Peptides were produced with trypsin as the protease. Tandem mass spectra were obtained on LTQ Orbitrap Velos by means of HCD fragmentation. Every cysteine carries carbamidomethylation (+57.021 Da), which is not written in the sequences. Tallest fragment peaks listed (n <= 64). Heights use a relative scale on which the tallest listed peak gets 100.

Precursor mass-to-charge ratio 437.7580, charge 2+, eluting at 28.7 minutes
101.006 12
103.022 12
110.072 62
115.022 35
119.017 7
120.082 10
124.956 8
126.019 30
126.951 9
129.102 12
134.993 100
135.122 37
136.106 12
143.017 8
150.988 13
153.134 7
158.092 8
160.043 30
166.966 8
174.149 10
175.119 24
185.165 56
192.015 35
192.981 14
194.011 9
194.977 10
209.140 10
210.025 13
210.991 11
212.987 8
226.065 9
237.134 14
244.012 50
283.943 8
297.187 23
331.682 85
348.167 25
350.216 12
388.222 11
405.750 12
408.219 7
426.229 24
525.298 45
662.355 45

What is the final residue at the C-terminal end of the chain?
Lysine, K.

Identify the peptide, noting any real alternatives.
1. VIHVESGK(+6.02) (99%)

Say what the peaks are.
y1 (153.134), y3 (297.187), y4 (426.229), y5 (525.298), y6 (662.355), y6^2 (331.682), y7^2 (388.222), b3 (350.216), y1-18 (135.122), y1-17 (136.106), y4-18 (408.219), a2 (185.165), imm(H) (110.072)

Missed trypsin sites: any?
None.

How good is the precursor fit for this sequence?
The theoretical value, m/z 437.7580, yields a relative error of -0.1 ppm.

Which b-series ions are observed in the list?
b3.

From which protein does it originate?
SWI/SNF-related matrix-associated actin-dependent regulator of chromatin subfamily A member 4 (Smarca4, Q3TKT4), residues 619 to 626.